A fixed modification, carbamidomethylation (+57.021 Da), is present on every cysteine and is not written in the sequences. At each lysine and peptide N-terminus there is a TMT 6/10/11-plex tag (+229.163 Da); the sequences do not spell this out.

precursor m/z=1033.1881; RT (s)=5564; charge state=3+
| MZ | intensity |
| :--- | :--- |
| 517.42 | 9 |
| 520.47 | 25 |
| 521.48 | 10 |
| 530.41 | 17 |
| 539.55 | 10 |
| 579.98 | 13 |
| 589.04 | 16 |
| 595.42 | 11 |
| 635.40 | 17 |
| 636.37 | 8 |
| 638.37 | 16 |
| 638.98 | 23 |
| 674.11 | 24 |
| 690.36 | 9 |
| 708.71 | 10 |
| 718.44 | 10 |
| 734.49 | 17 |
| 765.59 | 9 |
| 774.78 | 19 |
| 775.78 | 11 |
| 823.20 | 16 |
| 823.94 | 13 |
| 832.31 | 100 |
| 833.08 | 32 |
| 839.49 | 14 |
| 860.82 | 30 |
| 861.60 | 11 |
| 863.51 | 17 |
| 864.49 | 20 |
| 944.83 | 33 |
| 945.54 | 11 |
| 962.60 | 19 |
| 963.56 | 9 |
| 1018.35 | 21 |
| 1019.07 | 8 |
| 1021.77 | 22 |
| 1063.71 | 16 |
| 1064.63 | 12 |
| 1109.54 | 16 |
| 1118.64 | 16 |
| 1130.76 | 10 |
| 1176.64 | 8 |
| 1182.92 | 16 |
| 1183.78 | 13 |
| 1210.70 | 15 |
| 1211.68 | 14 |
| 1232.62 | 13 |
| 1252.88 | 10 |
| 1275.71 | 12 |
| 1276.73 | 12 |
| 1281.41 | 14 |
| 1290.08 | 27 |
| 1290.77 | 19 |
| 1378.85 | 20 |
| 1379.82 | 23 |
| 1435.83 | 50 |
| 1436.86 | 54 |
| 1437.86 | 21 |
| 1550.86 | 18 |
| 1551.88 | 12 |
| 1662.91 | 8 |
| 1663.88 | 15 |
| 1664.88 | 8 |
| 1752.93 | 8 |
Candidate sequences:
* LHDEDHTVVASNN[+0.9840]GPAFTVEVDGSK	85%
* LHDEDHTVVASN[+0.9840]NGPAFTVEVDGSK	10%
These differ only in where the modification sits.
Mods: deamidation on N13
Formula: C128[13C]8H211N33[15N]2O47
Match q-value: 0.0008
From protein: Propionyl-CoA carboxylase alpha chain, mitochondrial (Pcca, Q91ZA3)
Residues: 561-585
Species: Mus musculus
Neutral mass: 3096.542 Da
Order not fixed by the main ion series: L1-D3, E4-D5, H6-T7, S11-N12, P15-A16, G23-K25
Peak identities (best match): {"832.31": "b13 2+", "1436.86": "y12 isotope", "1435.83": "y12", "944.83": "b16 2+", "860.82": "b14 2+", "520.47": "y3", "674.11": "b10 2+", "1018.35": "b17 2+", "1378.85": "y11", "774.78": "b12 2+", "962.60": "y7", "1550.86": "y13", "734.49": "y5", "863.51": "y6", "635.40": "y4", "1063.71": "y8", "1182.92": "b20 2+", "589.04": "b8 2+", "638.37": "b9 2+", "1210.70": "y9", "1211.68": "y9 isotope", "839.49": "b5", "1551.88": "y13 isotope", "1064.63": "y8 isotope", "1275.71": "b9", "595.42": "b3", "945.54": "y7-NH3", "718.44": "y12 2+", "521.48": "y3 isotope", "539.55": "b7 2+", "765.59": "b12-H2O 2+", "963.56": "y7 isotope", "1176.64": "b8", "1662.91": "b13", "636.37": "y4 isotope"}

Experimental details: Material from Mus musculus was analysed. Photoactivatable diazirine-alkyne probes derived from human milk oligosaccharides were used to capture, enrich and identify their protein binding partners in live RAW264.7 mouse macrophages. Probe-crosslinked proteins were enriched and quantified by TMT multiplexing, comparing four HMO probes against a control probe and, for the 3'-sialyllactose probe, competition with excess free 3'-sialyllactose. The sample: strain: RAW 264.7; material: macrophage cells; extract: streptavidin enrichment of probe-crosslinked proteins. Protein cleavage by trypsin. Fragmentation method: CID. Fragment m/z values are accurate only to about 0.5.